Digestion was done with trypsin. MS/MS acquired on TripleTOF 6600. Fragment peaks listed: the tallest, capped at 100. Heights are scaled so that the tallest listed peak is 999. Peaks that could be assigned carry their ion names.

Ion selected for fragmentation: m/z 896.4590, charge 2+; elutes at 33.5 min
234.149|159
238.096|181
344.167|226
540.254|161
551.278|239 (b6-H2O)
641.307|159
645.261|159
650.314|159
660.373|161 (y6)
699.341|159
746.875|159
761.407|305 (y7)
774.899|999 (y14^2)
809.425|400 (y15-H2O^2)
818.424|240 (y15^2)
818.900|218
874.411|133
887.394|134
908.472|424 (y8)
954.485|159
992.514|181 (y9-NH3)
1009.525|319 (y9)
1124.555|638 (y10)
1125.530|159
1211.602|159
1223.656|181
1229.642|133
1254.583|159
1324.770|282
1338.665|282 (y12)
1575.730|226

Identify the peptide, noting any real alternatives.
1. VGSPLDVDTFTSAVIDR, 99%

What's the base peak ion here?
The ion observed at m/z 774.899 is y14^2. It represents the last 14 residues (PLDVDTFTSAVIDR), charge 2+.

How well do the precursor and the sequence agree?
Calculated m/z: 896.4598; error: -0.9 ppm.

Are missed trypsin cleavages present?
The peptide contains none.

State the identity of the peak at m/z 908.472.
The annotation at m/z 908.472 is y8, which stands for the last 8 residues (FTSAVIDR), charge 1+.